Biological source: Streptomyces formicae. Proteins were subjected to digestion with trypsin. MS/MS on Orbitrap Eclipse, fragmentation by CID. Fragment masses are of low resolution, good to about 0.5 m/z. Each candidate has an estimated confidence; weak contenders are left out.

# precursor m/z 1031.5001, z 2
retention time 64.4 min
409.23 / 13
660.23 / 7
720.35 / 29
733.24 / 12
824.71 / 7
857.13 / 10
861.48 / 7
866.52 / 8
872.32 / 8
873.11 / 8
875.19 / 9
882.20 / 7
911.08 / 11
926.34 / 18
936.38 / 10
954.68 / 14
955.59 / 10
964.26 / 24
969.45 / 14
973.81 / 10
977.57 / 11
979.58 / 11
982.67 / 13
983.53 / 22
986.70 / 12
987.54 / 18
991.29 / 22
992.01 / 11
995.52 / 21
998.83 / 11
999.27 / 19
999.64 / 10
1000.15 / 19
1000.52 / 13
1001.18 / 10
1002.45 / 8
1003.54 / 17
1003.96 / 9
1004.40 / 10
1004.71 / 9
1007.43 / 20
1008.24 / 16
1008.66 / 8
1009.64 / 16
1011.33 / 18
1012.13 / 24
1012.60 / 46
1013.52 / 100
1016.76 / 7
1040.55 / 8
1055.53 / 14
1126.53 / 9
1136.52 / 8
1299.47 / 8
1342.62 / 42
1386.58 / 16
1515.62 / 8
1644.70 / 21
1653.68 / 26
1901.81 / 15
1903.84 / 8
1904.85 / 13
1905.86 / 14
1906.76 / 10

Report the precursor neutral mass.
Using (m/z − 1.00728) × 2, the mass is 2060.986 Da.

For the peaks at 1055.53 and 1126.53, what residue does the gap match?
Between the peaks lies a gap of 71.00, matching alanine (A), for which the residue mass is 71.04.

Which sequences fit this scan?
(+304.21)-LEESYEASEPVDYAR
Est. probability: 0.99
Other contenders: n/a

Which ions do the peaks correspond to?
- 1342.62: b9
- 720.35: y6
- 1653.68: b12
- 1644.70: y14
- 1007.43: y9
- 926.34: b5
- 1386.58: y12
- 1008.24: y9 13C
- 1055.53: b6
- 409.23: y3
- 936.38: y8
- 1126.53: b7
- 1299.47: y11
- 1515.62: y13
- 1136.52: y10

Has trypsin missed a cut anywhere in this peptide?
Count: 0.

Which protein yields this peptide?
DUF262 domain-containing protein (KY5_6031, A0A291QH59), residues 448 to 462.

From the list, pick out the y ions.
y3, y6, y8, y9, y10, y11, y12, y13 and y14.